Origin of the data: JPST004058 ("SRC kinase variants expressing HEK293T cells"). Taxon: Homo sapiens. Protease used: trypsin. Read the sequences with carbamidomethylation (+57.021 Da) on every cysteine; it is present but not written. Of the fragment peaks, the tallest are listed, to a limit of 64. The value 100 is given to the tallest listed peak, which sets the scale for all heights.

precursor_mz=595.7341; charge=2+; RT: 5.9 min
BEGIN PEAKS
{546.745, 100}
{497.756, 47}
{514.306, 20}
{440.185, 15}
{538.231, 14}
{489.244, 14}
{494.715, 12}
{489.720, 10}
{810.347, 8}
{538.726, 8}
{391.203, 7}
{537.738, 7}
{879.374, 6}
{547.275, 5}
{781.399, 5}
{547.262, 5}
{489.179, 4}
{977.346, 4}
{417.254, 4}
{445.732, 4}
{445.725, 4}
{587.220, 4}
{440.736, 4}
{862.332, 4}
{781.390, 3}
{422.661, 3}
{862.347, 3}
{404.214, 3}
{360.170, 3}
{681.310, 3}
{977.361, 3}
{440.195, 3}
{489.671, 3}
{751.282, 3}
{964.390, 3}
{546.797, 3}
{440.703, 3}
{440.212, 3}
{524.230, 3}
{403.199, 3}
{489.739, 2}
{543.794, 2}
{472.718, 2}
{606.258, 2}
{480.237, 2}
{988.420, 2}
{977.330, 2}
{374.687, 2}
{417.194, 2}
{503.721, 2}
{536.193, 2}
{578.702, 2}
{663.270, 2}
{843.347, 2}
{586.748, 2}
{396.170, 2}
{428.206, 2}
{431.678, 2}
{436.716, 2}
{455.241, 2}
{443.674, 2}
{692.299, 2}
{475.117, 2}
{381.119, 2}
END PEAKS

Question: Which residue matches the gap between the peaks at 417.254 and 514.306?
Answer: Peak-to-peak difference 97.052; matches proline (P), residue mass 97.053.

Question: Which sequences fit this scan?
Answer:
1. NVS(ph)ES(ph)PNRK	near certain, 99%

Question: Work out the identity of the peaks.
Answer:
381.12,b_3
417.25,y_3
440.19,y_7-H3PO4++
489.18,y_7++
489.72,y_8-H3PO4++
514.31,y_4
546.75,p-H3PO4++
587.22,p-NH3++
681.31,y_5
810.35,y_6
879.37,y_7-H3PO4
977.35,y_7

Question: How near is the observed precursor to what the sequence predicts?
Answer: The theoretical m/z is 595.7338, which gives an error of +0.6 ppm.